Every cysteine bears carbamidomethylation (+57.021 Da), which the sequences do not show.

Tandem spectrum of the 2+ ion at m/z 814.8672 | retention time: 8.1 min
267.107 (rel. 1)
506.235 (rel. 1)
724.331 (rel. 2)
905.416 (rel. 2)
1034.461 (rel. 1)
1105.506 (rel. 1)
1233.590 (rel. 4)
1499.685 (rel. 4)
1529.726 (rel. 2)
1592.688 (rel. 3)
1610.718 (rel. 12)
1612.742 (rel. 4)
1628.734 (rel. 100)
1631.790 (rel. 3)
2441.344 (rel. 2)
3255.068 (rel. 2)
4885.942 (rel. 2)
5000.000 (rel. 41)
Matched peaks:
ion	m/z
y7	905.416
y8	1034.461
y9	1105.506
y10	1233.590
y12	1499.685
b2	267.107
b6	724.331
b4-H2O	506.235
p	1628.734
Candidate sequences:
* EHEKAEQMENVER (fairly confident, 90%)
Modified residues: none | Intensity explained: 62% | Cleavages seen: 6 of 12 | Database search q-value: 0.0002 | Observed mass: 1627.720 Da | Stretches of unproven order: Q7-R13

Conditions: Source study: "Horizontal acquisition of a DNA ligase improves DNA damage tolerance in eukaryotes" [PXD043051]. The sample under study is from Adineta vaga. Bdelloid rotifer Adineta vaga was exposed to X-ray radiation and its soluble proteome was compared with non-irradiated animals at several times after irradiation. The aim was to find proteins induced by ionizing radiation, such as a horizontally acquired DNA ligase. For digestion, trypsin was used. Spectrometer: timsTOF Pro.